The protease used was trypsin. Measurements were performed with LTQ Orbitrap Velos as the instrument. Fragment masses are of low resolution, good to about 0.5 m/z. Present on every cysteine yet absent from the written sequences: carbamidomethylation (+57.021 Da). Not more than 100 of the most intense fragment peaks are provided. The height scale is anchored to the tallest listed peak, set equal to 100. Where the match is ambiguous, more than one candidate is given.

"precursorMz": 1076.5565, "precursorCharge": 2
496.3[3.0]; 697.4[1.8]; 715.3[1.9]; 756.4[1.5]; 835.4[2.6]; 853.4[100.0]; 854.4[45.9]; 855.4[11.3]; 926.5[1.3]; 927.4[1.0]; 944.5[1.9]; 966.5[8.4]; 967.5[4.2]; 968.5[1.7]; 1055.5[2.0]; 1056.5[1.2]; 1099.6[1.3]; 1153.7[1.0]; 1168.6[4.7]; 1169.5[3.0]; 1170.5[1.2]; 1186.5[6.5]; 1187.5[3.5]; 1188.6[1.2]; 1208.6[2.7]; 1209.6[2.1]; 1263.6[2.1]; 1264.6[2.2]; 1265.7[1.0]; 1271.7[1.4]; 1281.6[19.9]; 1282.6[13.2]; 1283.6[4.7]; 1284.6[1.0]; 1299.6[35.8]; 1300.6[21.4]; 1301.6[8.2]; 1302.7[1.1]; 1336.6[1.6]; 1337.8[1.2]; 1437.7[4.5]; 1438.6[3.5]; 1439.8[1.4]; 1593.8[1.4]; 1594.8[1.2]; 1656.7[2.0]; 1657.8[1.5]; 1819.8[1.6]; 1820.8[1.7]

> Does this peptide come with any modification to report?
No modifications to list.

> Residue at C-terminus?
K = lysine.

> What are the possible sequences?
SLTEQGVTQEIIPPYYSVK
Conf.: confident

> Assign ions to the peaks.
496.3 -> y4, 853.4 -> y7, 966.5 -> y8, 1208.6 -> y10, 1437.7 -> y12, 715.3 -> b7, 944.5 -> b9, 1186.5 -> b11, 1299.6 -> b12, 1656.7 -> b15, 835.4 -> y7-H2O, 1055.5 -> b10-H2O, 1168.6 -> b11-H2O, 1281.6 -> b12-H2O, 854.4 -> y7+i, 967.5 -> y8+i, 1187.5 -> b11+i, 1209.6 -> y10+i, 1300.6 -> b12+i, 1438.6 -> y12+i, 1657.8 -> b15+i

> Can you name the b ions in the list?
b7, b9, b11, b12 and b15.

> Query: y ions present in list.
y4, y7, y8, y10 and y12.

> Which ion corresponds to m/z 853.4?
The peak at m/z 853.4 belongs to y7, i.e. the last 7 residues (PPYYSVK), charge 1+.